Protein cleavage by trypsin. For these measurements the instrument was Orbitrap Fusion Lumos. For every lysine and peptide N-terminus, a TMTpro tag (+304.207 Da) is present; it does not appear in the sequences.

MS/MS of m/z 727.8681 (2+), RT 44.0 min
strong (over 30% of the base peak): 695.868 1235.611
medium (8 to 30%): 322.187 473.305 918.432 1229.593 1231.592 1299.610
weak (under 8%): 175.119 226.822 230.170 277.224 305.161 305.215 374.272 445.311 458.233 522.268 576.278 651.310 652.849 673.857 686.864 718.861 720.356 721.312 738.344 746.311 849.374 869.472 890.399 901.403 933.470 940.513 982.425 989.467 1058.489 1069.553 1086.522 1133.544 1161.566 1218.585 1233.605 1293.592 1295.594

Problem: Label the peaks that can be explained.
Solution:
m/z 175.119: y1
m/z 322.187: y2
m/z 522.268: y4
m/z 651.310: y5
m/z 738.344: y6
m/z 982.425: y8
m/z 473.305: b2
m/z 933.470: b6
m/z 1133.544: b8
m/z 305.161: y2-17
m/z 721.312: y6-17
m/z 918.432: y8-64
m/z 989.467: y9-64
m/z 869.472: b6-64
m/z 940.513: b7-64
m/z 1069.553: b8-64
m/z 374.272: a1
m/z 445.311: a2
m/z 695.868: parent-64^2
m/z 718.861: parent-18^2
m/z 305.215: whole tag

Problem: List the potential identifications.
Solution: {"PAPM(ox)SEAEFR": "85%", "PAP(ox)MSEAEFR": "10%"}
The doubt is over which residue is modified.

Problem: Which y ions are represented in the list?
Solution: y1, y2, y4, y5, y6 and y8.

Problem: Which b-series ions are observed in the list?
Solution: b2, b6 and b8.